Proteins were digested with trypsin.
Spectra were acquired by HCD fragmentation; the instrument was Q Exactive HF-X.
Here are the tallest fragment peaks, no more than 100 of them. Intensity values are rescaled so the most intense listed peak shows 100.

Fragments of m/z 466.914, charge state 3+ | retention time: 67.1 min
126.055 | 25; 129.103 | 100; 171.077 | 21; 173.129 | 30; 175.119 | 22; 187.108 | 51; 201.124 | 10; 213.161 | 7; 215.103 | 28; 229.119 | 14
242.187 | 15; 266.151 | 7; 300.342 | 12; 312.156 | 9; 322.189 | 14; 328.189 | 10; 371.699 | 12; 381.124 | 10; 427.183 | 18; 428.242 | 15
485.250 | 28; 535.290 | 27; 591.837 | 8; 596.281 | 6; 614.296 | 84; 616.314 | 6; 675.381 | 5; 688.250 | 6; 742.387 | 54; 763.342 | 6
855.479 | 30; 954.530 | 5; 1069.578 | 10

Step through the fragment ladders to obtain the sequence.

At charge 3+, a precursor m/z of 466.914 gives a neutral mass of 1397.720 Da.

We read the y series from the C-terminus, starting from water plus a proton (19.018):
y1 175.119: +156.101 = R
y2 322.189: +147.070 = F
y3 485.250: +163.061 = Y
y4 614.296: +129.046 = E
y5 742.387: +128.091 = K
y6 855.479: +113.092 = L/I
y7 954.530: +99.051 = V
Spacing between the final y ion and MH+: 444.20 = a gap of unknown composition

These steps get as far as [gap 444.20]VLKEYFR, leaving the gaps open. L is written for L/I.

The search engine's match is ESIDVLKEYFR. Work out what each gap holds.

- ESID: calculated 444.186, observed 444.20
Peptide mass: 1397.719 Da (calculated).

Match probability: 99%
Labelled peaks:
  173.129 int SI-CO
  175.119 y1
  187.108 int DV-CO
  201.124 int SI
  213.161 int VL
  215.103 int DV
  229.119 int ID
  242.187 int LK
  312.156 b3-H2O
  322.189 y2
  328.189 int IDV
  371.699 y5++
  427.183 b4-H2O
  428.242 y6++
  485.250 y3
  535.290 y8++
  591.837 y9++
  596.281 y4-H2O
  614.296 y4
  742.387 y5
  855.479 y6
  954.530 y7
  1069.578 y8